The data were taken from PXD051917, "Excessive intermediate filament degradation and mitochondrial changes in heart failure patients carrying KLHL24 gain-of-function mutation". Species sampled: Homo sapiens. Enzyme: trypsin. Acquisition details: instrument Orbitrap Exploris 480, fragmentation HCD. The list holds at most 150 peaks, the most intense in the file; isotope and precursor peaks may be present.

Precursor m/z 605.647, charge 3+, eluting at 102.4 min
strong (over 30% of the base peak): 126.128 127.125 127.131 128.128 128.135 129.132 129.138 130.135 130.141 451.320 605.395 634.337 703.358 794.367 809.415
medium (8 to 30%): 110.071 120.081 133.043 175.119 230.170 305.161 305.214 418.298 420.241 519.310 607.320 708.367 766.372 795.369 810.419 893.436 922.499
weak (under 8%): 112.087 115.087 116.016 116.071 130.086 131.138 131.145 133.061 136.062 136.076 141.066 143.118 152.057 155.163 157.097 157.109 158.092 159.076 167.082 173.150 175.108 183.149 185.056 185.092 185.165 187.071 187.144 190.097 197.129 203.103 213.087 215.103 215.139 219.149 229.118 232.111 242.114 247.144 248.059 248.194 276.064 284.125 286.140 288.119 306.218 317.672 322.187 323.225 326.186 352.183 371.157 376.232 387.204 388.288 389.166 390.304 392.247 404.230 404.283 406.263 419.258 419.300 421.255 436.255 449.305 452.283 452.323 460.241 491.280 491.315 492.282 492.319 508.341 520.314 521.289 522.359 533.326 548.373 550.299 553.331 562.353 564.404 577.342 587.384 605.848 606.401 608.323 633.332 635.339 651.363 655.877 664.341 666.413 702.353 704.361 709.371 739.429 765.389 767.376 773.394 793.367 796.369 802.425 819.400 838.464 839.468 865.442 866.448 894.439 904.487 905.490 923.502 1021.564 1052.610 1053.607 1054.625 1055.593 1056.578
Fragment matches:
y1+ +R	175.119
y2+ +F	322.187
y3+ +V	421.255
y4+ +E	550.299
y5+ +G	607.320
y6+ +T	708.367
y7+ +T	809.415
y8+ +L	922.499
y9+ +V	1021.564
b1+ +[TMTpro]-D	420.241
b2+ +V	519.310
b3+ +D	634.337
b4+ +C[Carbamidomethyl]	794.367
b5+ +V	893.436
y1-H2O+	157.109
y1-NH3+	158.092
y2-NH3+	305.161
y3-NH3+	404.230
y8-H2O+	904.487
a1+	392.247
a2+	491.315
a4+	766.372
a5+	865.442
int. TG-H2O	141.066
int. TG	159.076
int. TT-CO	175.108
int. TT-H2O	185.092
int. GE	187.071
int. LT-CO	187.144
int. LT-H2O	197.129
int. TT	203.103
int. VD	215.103
int. LT	215.139
int. VF-CO	219.149
int. EV	229.118
int. VF	247.144
int. DC[Carbamidomethyl]	276.064
int. GEV	286.140
int. TGE	288.119
int. TTGE	389.166
immonium R-NH3	112.087
immonium F	120.081
immonium C(cam)	133.043
tag ion	305.214
reporter	126.128
reporter	127.125
reporter	127.131
reporter	128.128
reporter	128.135
reporter	129.132
reporter	129.138
reporter	130.135
reporter	130.141
reporter	131.138
reporter	131.145
tag ion 13C	306.218
a2+ 13C	492.319
b2+ 13C	520.314
y5+ 13C	608.323
b3+ 13C	635.339
y6+ 13C	709.371
a4+ 13C	767.376
b4+ 13C	795.369
b4+ 13C2	796.369
y7+ 13C	810.419
a5+ 13C	866.448
b5+ 13C	894.439
y8-H2O+ 13C	905.490
y8+ 13C	923.502
Putative IDs:
  [TMTpro]-DVDC[Carbamidomethyl]VLTTGEVFR	0.99
Elemental formula: C72[13C]7H128N18[15N]2O26S
Calculated monoisotopic mass: 1813.9205 Da
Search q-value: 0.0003